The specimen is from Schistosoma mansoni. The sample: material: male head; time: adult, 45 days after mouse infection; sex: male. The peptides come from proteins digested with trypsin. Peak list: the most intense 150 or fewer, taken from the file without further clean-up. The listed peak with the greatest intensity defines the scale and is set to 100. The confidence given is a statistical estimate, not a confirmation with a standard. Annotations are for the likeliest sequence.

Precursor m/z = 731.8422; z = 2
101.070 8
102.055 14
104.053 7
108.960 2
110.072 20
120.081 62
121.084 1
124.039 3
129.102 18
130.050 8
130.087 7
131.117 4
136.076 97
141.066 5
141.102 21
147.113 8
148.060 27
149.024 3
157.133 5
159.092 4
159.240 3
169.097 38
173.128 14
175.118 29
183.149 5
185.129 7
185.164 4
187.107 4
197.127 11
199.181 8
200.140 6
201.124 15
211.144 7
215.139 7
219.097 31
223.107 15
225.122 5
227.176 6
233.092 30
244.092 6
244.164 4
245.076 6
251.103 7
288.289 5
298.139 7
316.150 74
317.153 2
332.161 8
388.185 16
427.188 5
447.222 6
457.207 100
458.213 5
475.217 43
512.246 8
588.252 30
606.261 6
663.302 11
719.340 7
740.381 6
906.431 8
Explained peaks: 457.207 -> b4-H2O, 136.076 -> imm(Y), 316.150 -> y3, 475.217 -> b4, 169.097 -> PA internal, 219.097 -> y2, 588.252 -> b5-H2O, 233.092 -> YS-H2O internal, 148.060 -> y1, 141.102 -> PA-CO internal, 388.185 -> b3, 223.107 -> YS-CO internal, 102.055 -> imm(E), 197.127 -> a2, 199.181 -> LL-CO internal, 130.050 -> y1-H2O, 101.070 -> imm(Q), 332.161 -> SML internal, 251.103 -> YS internal, 298.139 -> y3-H2O, 185.129 -> LA internal, 719.340 -> b6, 104.053 -> imm(M), 606.261 -> b5, 245.076 -> DE internal, 447.222 -> a4, 227.176 -> LL internal, 458.213 -> b4-H2O isotope, 157.133 -> LA-CO internal, 225.122 -> b2, 317.153 -> y3 isotope
Best match: (pyro)-QLYSMLLADEPAE
P(correct): 0.99
Modified residues: cyclisation to pyroglutamate on the N-terminus
Precursor error: +0.1 ppm
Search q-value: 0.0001
Protein's organism: Schistosoma mansoni
Observed mass: 1461.670 Da
Residues the ladder does not order: Q1-L2, L7-E10